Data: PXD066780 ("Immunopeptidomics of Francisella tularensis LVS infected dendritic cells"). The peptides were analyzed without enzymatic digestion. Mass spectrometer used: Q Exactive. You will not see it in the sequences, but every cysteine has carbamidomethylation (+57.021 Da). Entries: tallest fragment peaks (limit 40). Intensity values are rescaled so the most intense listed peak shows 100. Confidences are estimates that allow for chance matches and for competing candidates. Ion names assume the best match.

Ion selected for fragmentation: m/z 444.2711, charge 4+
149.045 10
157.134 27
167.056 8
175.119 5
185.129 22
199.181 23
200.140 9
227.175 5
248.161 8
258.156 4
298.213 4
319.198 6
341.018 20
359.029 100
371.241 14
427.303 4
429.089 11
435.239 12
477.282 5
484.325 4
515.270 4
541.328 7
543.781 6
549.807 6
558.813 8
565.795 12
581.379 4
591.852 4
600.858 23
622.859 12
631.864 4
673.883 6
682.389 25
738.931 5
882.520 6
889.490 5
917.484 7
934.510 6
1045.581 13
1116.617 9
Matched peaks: 157.134 [a2], 185.129 [b2], 248.161 [y2], 298.213 [b3], 319.198 [y3], 427.303 [internal-VKAK], 591.852 [y12-18^2+], 600.858 [y12^2+], 673.883 [y13-17^2+], 682.389 [y13^2+], 738.931 [y14^2+]
Sequence: LALIYGTPRAATVKAKT [90%]
Modified residues: none | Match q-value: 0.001 | Precursor neutral mass: 1773.055 Da | Stretches of unproven order: L1-A2, G6-K14, K16-T17